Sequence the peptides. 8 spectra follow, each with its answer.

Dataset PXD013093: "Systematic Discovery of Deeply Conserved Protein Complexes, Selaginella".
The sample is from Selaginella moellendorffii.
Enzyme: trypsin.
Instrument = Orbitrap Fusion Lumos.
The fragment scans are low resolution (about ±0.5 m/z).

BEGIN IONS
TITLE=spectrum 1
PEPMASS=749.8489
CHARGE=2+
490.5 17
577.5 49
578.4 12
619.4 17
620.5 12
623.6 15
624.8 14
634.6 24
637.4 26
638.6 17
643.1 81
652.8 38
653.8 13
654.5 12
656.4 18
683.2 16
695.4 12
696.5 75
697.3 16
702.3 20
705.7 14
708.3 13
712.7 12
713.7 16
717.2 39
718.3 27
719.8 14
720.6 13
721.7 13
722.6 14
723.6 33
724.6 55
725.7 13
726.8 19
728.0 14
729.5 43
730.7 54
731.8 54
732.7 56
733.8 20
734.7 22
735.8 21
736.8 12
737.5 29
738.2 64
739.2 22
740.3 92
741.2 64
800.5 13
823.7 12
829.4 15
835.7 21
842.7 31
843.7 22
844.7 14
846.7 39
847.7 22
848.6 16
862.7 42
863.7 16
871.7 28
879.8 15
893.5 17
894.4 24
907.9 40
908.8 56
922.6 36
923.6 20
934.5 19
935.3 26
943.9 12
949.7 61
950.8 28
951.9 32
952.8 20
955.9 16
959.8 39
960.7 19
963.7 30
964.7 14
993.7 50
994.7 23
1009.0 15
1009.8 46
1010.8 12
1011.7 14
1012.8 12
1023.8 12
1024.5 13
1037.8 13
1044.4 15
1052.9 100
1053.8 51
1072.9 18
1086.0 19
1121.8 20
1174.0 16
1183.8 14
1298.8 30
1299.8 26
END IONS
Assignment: DVYQMDGISDTVR
Confidence in the match: fairly high, 90%
Chemical formula: C62H99N17O24S
Bond coverage: 6 of 12
Assigned peaks: [(490.5, "y4"), (577.5, "y5"), (578.4, "y5 iso1"), (619.4, "b5-H2O"), (637.4, "b5"), (643.1, "y11++"), (862.7, "y8"), (863.7, "y8 iso1"), (922.6, "b8"), (923.6, "b8 iso1"), (993.7, "y9"), (994.7, "y9 iso1"), (1121.8, "y10")]

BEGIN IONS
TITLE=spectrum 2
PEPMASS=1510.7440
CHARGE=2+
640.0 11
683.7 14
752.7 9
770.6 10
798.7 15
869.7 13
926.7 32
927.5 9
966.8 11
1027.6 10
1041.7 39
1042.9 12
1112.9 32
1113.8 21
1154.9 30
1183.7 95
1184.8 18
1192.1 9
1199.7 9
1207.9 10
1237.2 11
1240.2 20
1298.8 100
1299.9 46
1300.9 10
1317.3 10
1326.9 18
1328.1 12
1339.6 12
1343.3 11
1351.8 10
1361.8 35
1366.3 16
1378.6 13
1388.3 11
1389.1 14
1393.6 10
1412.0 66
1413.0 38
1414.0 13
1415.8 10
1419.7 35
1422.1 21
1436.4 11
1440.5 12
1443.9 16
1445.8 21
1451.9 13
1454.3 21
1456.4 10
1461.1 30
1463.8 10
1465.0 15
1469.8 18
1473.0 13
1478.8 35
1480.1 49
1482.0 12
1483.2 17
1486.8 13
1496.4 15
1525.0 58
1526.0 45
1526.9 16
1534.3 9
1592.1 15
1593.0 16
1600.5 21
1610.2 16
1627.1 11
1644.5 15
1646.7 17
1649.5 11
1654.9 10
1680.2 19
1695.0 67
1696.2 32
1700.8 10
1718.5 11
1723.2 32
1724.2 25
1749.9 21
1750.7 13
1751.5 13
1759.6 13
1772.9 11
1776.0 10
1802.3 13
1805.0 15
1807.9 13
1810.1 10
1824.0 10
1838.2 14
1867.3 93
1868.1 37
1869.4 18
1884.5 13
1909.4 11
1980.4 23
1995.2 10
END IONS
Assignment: AGSEAGALLVDGLGDGILLDAADQDFDFVR
Confidence in the match: high, 99%
Chemical formula: C132H206N34O47
Bond coverage: 14 of 29
Assigned peaks: [(683.7, "y5"), (752.7, "b9-H2O"), (770.6, "b9"), (798.7, "y6"), (869.7, "b10"), (926.7, "y7"), (927.5, "y7 iso1"), (966.8, "b11-H2O"), (1041.7, "y8 or b12"), (1112.9, "y9"), (1113.8, "y9 iso1"), (1154.9, "b13"), (1183.7, "y10"), (1184.8, "y10 iso1"), (1298.8, "y11"), (1299.9, "y11 iso1"), (1326.9, "b15"), (1328.1, "b15 iso1"), (1412.0, "y12"), (1413.0, "y12 iso1"), (1525.0, "y13"), (1526.0, "y13 iso1"), (1592.1, "b18-H2O"), (1593.0, "b18-H2O iso1"), (1610.2, "b18"), (1695.0, "y15"), (1696.2, "y15 iso1"), (1723.2, "b19"), (1724.2, "b19 iso1"), (1810.1, "y16"), (1838.2, "b20"), (1867.3, "y17"), (1909.4, "b21"), (1980.4, "b22")]

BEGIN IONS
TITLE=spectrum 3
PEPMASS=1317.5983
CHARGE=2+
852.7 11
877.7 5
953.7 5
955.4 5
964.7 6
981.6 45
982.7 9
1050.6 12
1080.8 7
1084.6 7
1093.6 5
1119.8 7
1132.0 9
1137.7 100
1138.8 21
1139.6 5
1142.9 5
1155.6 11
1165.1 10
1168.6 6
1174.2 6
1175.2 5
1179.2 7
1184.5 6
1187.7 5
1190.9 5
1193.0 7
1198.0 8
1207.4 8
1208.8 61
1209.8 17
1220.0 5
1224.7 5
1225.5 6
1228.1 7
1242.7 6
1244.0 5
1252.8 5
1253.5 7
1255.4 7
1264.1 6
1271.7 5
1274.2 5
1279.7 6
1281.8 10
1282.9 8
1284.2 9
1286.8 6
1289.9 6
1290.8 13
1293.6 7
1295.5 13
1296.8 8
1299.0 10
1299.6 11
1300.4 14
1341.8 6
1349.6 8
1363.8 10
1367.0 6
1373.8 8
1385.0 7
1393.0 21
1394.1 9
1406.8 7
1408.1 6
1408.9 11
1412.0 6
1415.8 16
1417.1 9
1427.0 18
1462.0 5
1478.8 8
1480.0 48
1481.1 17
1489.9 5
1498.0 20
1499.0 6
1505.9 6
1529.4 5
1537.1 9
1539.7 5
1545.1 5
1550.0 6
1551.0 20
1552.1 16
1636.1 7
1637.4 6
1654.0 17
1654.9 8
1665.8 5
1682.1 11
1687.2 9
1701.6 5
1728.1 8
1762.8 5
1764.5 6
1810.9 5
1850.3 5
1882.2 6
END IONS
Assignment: FLSEFEAEMASALAGVEAEMESGTK
Confidence in the match: high, 99%
Chemical formula: C113H176N26O42S2
Bond coverage: 11 of 24
Assigned peaks: [(852.7, "y8"), (953.7, "b8"), (964.7, "y9-NH3"), (981.6, "y9"), (982.7, "y9 iso1"), (1080.8, "y10"), (1084.6, "b9"), (1119.8, "y11-H2O"), (1137.7, "y11"), (1138.8, "y11 iso1"), (1155.6, "b10"), (1208.8, "y12"), (1209.8, "y12 iso1"), (1224.7, "b11-H2O"), (1242.7, "b11"), (1393.0, "y14"), (1394.1, "y14 iso1"), (1408.9, "b13-H2O"), (1427.0, "b13"), (1462.0, "y15-H2O"), (1480.0, "y15"), (1481.1, "y15 iso1"), (1498.0, "b14"), (1499.0, "b14 iso1"), (1537.1, "b15-H2O"), (1551.0, "y16"), (1552.1, "y16 iso1"), (1636.1, "b16-H2O"), (1654.0, "b16"), (1654.9, "b16 iso1"), (1682.1, "y17"), (1810.9, "y18"), (1882.2, "y19")]

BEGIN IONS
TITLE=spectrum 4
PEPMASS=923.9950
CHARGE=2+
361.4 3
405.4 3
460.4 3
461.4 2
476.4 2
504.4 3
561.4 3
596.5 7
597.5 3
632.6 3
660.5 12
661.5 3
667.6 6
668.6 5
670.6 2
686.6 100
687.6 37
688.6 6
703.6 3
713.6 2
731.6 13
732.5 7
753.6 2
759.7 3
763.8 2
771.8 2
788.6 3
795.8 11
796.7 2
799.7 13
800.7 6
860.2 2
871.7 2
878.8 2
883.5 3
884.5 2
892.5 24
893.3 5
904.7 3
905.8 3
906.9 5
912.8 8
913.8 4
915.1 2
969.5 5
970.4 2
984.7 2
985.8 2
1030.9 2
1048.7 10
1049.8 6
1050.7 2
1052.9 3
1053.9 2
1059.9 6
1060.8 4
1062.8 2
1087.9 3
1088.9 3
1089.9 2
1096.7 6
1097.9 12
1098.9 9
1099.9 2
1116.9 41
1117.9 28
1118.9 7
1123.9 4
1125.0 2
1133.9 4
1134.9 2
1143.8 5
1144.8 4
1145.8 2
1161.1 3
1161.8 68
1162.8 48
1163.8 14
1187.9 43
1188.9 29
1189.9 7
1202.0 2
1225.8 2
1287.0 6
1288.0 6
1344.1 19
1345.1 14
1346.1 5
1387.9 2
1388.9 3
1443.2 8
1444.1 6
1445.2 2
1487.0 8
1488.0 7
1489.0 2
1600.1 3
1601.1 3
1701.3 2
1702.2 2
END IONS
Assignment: WAM(ox)VGVAGM(ox)LIPEVLTK
Confidence in the match: high, 99%
Chemical formula: C84H139N19O23S2
Bond coverage: 13 of 16
Assigned peaks: [(361.4, "y3"), (405.4, "b3"), (460.4, "y4"), (504.4, "b4"), (561.4, "b5"), (632.6, "a6"), (660.5, "b6"), (661.5, "b6 iso1"), (686.6, "y6"), (687.6, "y6 iso1"), (703.6, "a7"), (731.6, "b7"), (732.5, "b7 iso1"), (788.6, "b8"), (795.8, "y15++"), (799.7, "y7"), (800.7, "y7 iso1"), (912.8, "y8"), (913.8, "y8 iso1"), (1048.7, "b10"), (1049.8, "b10 iso1"), (1059.9, "y9"), (1060.8, "y9 iso1"), (1116.9, "y10"), (1117.9, "y10 iso1"), (1143.8, "b11-H2O"), (1144.8, "b11-H2O iso1"), (1161.8, "b11"), (1162.8, "b11 iso1"), (1187.9, "y11"), (1188.9, "y11 iso1"), (1287.0, "y12"), (1288.0, "y12 iso1"), (1344.1, "y13"), (1345.1, "y13 iso1"), (1387.9, "b13"), (1443.2, "y14"), (1444.1, "y14 iso1"), (1487.0, "b14"), (1488.0, "b14 iso1"), (1600.1, "b15"), (1601.1, "b15 iso1")]

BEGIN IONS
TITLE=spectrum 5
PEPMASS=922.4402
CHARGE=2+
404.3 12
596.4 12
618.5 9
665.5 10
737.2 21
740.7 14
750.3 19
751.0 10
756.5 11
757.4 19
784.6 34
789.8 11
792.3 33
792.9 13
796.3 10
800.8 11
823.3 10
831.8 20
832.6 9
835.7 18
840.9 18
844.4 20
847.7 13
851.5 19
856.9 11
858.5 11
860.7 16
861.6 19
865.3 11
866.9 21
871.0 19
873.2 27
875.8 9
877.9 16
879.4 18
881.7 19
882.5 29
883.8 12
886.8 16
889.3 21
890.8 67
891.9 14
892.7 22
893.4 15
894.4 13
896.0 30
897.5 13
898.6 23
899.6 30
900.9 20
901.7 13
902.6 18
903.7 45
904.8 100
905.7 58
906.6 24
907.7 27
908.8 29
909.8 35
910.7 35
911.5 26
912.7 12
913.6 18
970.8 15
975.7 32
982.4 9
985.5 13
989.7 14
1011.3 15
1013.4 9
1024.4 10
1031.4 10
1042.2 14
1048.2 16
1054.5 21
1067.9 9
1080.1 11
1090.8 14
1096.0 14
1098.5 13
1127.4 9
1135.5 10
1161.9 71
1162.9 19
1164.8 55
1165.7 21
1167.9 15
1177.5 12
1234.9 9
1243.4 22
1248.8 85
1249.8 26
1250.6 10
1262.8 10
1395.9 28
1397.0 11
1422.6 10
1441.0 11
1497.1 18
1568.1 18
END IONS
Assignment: YLATFSGEDNQTLGEAK
Confidence in the match: high, 99%
Chemical formula: C80H122N20O30
Bond coverage: 10 of 16
Assigned peaks: [(404.3, "y4"), (596.4, "b5"), (618.5, "y6"), (665.5, "b6-H2O"), (740.7, "b7"), (784.6, "y15++"), (851.5, "b8-H2O"), (860.7, "y8"), (913.6, "p-H2O++"), (975.7, "y9"), (1161.9, "y11"), (1162.9, "y11 iso1"), (1248.8, "y12"), (1249.8, "y12 iso1"), (1395.9, "y13"), (1397.0, "y13 iso1"), (1441.0, "b13"), (1497.1, "y14"), (1568.1, "y15")]

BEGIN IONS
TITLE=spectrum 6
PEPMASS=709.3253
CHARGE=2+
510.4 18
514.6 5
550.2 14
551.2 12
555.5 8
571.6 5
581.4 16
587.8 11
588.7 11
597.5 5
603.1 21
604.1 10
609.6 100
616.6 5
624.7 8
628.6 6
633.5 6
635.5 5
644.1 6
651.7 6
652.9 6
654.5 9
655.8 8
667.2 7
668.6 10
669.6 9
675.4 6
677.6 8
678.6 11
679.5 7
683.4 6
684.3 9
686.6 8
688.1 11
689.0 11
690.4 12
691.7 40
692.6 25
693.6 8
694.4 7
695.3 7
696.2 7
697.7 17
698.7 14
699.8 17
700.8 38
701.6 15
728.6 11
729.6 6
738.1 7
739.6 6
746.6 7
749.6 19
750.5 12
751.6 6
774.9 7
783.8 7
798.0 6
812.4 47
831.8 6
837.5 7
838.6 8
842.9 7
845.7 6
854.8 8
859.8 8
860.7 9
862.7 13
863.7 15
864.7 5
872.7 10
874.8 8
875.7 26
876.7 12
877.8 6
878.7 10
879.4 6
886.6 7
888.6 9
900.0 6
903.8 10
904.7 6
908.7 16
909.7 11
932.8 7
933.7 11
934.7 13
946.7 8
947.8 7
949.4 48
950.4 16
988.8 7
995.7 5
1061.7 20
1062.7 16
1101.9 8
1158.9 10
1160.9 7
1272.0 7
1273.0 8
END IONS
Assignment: DAAVDAFFASTM(ox)R
Confidence in the match: fairly high, 90%
Chemical formula: C61H92N16O21S
Bond coverage: 8 of 12
Assigned peaks: [(510.4, "y4"), (581.4, "y5"), (690.4, "b7"), (700.8, "p-H2O++"), (728.6, "y6"), (729.6, "y6 iso1"), (837.5, "b8"), (875.7, "y7"), (876.7, "y7 iso1"), (908.7, "b9"), (909.7, "b9 iso1"), (946.7, "y8"), (995.7, "b10"), (1061.7, "y9"), (1062.7, "y9 iso1"), (1160.9, "y10")]

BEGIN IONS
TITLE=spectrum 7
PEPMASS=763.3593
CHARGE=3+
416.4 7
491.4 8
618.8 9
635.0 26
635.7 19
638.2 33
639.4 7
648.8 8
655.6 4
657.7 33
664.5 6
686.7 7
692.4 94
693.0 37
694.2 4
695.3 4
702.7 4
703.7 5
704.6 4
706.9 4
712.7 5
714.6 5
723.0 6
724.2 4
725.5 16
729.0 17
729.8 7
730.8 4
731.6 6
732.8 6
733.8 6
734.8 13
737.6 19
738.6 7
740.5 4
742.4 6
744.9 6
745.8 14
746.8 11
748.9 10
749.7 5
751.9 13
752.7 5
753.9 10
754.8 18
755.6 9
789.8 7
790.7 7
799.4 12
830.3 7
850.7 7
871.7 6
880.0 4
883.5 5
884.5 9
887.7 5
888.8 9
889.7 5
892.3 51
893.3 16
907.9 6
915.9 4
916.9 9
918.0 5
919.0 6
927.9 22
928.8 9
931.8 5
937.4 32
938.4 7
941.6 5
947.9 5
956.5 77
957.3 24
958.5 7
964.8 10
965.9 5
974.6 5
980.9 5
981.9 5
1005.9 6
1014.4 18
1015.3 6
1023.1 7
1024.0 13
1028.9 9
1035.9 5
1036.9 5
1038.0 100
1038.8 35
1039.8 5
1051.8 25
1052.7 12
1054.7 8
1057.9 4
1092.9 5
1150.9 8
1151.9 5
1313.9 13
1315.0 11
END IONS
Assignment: DVYGAWEHYLGLEHSDTAPK
Confidence in the match: high, 99%
Chemical formula: C104H146N26O33
Bond coverage: 8 of 19
Assigned peaks: [(618.8, "y16+++"), (692.4, "b6"), (725.5, "y13-H2O++ or y19+++"), (734.8, "y13++"), (884.5, "y8"), (892.3, "y15++"), (927.9, "y16++ or b16-H2O++"), (937.4, "b16++"), (956.5, "y17++"), (1023.1, "b18++")]

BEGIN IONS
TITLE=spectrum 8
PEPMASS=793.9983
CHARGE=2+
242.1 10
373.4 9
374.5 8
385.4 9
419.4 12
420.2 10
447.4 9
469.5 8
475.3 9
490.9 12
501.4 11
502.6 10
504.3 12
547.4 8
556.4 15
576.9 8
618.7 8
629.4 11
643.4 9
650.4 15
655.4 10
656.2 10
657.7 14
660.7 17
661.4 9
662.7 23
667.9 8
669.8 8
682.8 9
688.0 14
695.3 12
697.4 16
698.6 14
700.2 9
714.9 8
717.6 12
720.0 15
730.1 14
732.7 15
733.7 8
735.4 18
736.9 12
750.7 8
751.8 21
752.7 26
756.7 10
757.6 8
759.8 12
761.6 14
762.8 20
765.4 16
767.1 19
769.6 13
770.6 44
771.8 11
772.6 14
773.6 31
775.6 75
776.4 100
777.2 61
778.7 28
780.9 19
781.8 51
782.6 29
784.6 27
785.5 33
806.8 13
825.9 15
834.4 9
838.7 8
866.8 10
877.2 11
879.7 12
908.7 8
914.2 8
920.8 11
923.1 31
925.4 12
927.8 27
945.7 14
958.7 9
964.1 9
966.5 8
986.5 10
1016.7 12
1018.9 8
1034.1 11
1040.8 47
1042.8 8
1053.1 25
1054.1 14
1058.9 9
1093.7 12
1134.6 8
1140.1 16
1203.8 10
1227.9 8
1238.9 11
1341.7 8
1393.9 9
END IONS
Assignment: FSNVVLQTILVLLK
Confidence in the match: high, 98%
Chemical formula: C76H131N17O19
Bond coverage: 5 of 13
Assigned peaks: [(373.4, "y3"), (547.4, "b5"), (643.4, "b6-NH3"), (660.7, "b6"), (770.6, "b7-H2O"), (771.8, "b7-H2O iso1"), (785.5, "p-H2O++"), (927.8, "y8"), (1040.8, "y9"), (1140.1, "y10"), (1238.9, "y11")]